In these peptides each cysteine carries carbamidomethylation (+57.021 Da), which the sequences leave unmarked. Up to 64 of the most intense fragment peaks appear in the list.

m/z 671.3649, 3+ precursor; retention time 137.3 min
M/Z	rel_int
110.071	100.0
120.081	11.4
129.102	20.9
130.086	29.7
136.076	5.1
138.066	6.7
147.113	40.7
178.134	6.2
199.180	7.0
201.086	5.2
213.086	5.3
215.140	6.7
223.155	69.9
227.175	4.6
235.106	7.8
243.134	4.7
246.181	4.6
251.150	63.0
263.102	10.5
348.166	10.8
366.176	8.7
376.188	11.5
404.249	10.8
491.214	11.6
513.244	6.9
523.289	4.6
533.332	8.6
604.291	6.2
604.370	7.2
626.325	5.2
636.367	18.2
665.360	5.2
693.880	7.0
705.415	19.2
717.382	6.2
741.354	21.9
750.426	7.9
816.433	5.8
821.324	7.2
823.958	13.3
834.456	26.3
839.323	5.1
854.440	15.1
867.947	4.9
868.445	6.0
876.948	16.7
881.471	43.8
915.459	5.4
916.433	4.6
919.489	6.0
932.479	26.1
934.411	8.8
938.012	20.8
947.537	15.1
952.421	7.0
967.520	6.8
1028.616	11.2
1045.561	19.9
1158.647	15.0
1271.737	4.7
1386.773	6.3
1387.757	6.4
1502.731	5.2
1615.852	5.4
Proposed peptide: HLDFLDILLGARDESGIK
Estimated probability: 99%
Formula: C90H146N24O28
Mass error: -0.5 ppm
Explained intensity: 77%
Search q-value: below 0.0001
Organism: Mus musculus
Precursor neutral mass: 2011.073 Da
Order not fixed by the main ion series: G10-E14, S15-G16
Fragment ions:
y1: 147.113
y4: 404.249
y9: 932.479
y10: 1045.561
y10++: 523.289
y11: 1158.647
y12: 1271.737
y12++: 636.367
y13++: 693.880
y14++: 750.426
y15++: 823.958
y16++: 881.471
y17++: 938.012
b2: 251.150
b3: 366.176
b4: 513.244
b5: 626.325
b6: 741.354
b7: 854.440
b8: 967.520
b16++: 876.948
y1-H2O: 129.102
y1-NH3: 130.086
y9-NH3: 915.459
b3-H2O: 348.166
b16-H2O++: 867.947
a2: 223.155
parent-H2O+++: 665.360
int IL-CO: 199.180
int IL: 227.175
int DF-CO: 235.106
int DF: 263.102
int LDF: 376.188
int DFLD: 491.214
imm. H: 110.071
imm. F: 120.081
b16-H2O++ M+1: 868.445

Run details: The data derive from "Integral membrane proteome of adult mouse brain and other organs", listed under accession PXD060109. The sample was obtained from Mus musculus. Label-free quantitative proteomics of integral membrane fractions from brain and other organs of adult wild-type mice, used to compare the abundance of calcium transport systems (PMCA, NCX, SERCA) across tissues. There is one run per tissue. Recorded for this sample: genotype: wild type; material: lung; extract: integral membrane fraction (carbonate-extracted); time: adult. Peptides were generated by digestion with trypsin.